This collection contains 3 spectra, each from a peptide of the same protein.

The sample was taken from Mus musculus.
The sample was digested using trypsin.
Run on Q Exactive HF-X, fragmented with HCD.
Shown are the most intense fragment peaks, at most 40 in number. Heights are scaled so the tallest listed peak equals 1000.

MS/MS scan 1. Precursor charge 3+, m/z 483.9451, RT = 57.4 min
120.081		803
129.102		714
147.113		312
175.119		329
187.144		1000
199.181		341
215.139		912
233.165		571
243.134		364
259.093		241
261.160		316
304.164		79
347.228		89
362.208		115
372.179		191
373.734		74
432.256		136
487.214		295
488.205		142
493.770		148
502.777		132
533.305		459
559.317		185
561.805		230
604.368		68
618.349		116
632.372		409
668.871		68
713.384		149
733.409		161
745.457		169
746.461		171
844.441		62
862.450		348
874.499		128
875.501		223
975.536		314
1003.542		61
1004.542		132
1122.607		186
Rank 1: ITLFLEEEKSLK (secure, 99%)
Ion assignments:
120.081		803 (immonium F)
129.102		714 (y(1)-H2O)
147.113		312 (y(1))
175.119		329 (n/a)
187.144		1000 (a(2))
199.181		341 (n/a)
215.139		912 (b(2))
233.165		571 (int LF-CO)
243.134		364 (int LE)
259.093		241 (int EE)
261.160		316 (int LF)
304.164		79 (n/a)
347.228		89 (y(3))
362.208		115 (int TLF)
372.179		191 (int LEE)
373.734		74 (n/a)
432.256		136 (n/a)
487.214		295 (n/a)
488.205		142 (n/a)
493.770		148 (n/a)
502.777		132 (n/a)
533.305		459 (n/a)
559.317		185 (n/a)
561.805		230 (y(9)++)
604.368		68 (y(5))
618.349		116 (y(10)++)
632.372		409 (n/a)
668.871		68 (y(11)++)
713.384		149 (n/a)
733.409		161 (y(6))
745.457		169 (n/a)
746.461		171 (n/a)
844.441		62 (y(7)-H2O)
862.450		348 (y(7))
874.499		128 (n/a)
875.501		223 (n/a)
975.536		314 (y(8))
1003.542		61 (n/a)
1004.542		132 (n/a)
1122.607		186 (y(9))
Likely interfering peptide: LIKGDGEVLEEIVTKER [z=4] - 175.12 [y(1)], 304.16 [y(2)], 432.26 [y(3)], 533.31 [y(4)], 632.37 [y(5)], 713.38 [b(7)], 745.46 [y(6)], 874.50 [y(7)], 1003.54 [y(8)]

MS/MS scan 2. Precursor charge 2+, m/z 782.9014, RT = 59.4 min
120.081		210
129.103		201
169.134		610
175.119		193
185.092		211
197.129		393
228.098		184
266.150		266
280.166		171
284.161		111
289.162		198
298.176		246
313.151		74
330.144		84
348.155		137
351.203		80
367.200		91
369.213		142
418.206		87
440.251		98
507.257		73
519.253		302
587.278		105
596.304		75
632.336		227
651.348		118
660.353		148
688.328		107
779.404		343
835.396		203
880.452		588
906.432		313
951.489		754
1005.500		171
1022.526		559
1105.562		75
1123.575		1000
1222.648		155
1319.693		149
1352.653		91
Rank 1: ASSPVTAATFITENR (secure, 99%)
Ion assignments:
120.081		210 (immonium F)
129.103		201 (n/a)
169.134		610 (int PV-CO)
175.119		193 (y(1))
185.092		211 (int SP)
197.129		393 (int PV)
228.098		184 (b(3)-H2O)
266.150		266 (int SPV-H2O)
280.166		171 (int PVT-H2O)
284.161		111 (int SPV)
289.162		198 (y(2))
298.176		246 (int PVT)
313.151		74 (n/a)
330.144		84 (n/a)
348.155		137 (n/a)
351.203		80 (n/a)
367.200		91 (n/a)
369.213		142 (int PVTA)
418.206		87 (y(3))
440.251		98 (int PVTAA)
507.257		73 (n/a)
519.253		302 (y(4))
587.278		105 (n/a)
596.304		75 (b(7)-H2O)
632.336		227 (y(5))
651.348		118 (y(12)-H2O++)
660.353		148 (y(12)++)
688.328		107 (n/a)
779.404		343 (y(6))
835.396		203 (n/a)
880.452		588 (y(7))
906.432		313 (n/a)
951.489		754 (y(8))
1005.500		171 (y(9)-NH3)
1022.526		559 (y(9))
1105.562		75 (y(10)-H2O)
1123.575		1000 (y(10))
1222.648		155 (y(11))
1319.693		149 (y(12))
1352.653		91 (n/a)

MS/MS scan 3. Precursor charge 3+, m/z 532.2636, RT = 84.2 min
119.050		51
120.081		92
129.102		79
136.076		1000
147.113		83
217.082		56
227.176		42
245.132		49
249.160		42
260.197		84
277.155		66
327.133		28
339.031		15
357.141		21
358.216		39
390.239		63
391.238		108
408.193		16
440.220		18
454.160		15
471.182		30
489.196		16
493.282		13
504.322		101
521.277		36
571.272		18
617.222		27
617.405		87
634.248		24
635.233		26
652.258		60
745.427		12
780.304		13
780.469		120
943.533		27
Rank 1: TDASNYYYLIMLK (secure, 99%)
Ion assignments:
119.050		51 (n/a)
120.081		92 (n/a)
129.102		79 (y(1)-H2O)
136.076		1000 (immonium Y)
147.113		83 (y(1))
217.082		56 (b(2))
227.176		42 (int LI)
245.132		49 (int IM)
249.160		42 (int YL-CO)
260.197		84 (y(2))
277.155		66 (int YL)
327.133		28 (int YY)
339.031		15 (n/a)
357.141		21 (b(4)-H2O)
358.216		39 (int LIM)
390.239		63 (int YLI)
391.238		108 (y(3))
408.193		16 (n/a)
440.220		18 (int YYL)
454.160		15 (n/a)
471.182		30 (b(5)-H2O)
489.196		16 (b(5))
493.282		13 (n/a)
504.322		101 (y(4))
521.277		36 (int YLIM)
571.272		18 (n/a)
617.222		27 (n/a)
617.405		87 (y(5))
634.248		24 (b(6)-H2O)
635.233		26 (b(6)-NH3)
652.258		60 (b(6))
745.427		12 (n/a)
780.304		13 (n/a)
780.469		120 (y(6))
943.533		27 (y(7))

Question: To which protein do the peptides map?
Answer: Anillin (Anln, Q8K298).

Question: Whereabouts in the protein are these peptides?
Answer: ASSPVTAATFITENR (291-305), ITLFLEEEKSLK (517-528), TDASNYYYLIMLK (822-834).

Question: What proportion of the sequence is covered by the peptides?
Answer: Coverage: 40 of 1121 residues, 4%.